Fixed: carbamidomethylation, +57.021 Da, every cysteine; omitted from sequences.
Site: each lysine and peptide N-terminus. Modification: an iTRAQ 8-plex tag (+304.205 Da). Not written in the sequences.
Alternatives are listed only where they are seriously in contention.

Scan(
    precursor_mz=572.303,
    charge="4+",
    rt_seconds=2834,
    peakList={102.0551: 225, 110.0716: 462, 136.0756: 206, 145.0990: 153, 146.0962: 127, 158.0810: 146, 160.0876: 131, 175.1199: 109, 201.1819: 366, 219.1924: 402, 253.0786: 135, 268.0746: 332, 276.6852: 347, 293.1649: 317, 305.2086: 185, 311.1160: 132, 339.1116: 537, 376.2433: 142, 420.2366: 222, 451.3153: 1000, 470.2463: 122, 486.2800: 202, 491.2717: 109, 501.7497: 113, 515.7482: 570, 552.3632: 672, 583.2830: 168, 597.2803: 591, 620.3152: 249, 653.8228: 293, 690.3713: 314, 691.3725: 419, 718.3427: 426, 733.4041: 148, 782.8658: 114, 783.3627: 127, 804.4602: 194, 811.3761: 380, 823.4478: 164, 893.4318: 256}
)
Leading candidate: DAEICHYLEEGLTK (very strong)
Mods: only the fixed ones | Formula: C86[13C]14H160N24[15N]2O32S | Calculated mass: 2285.1823 Da | Bonds covered: 13 of 13 | Protein match: Putative ferritin light-chain subunit (C7M84_023354, A0A3R7MQT1) | Location: 185-198 | Residues the ladder does not order: none
Annotated peaks: 102.0551 = immonium E, 110.0716 = immonium H, 136.0756 = immonium Y, 276.6852 = y2++, 420.2366 = b1, 451.3153 = y1, 491.2717 = b2, 515.7482 = b6++, 552.3632 = y2, 597.2803 = b7++, 620.3152 = b3, 653.8228 = b8++, 718.3427 = b9++, 733.4041 = b4, 782.8658 = b10++, 783.3627 = b10++ isotope, 811.3761 = b11++, 893.4318 = b5

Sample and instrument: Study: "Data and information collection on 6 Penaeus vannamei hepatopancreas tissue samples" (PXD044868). Species: Penaeus vannamei. Sample details: material: hepatopancreas; treatment: white spot syndrome virus infection; time: 12 h post infection. The proteins had been digested by trypsin. Instrument used: Q Exactive HF.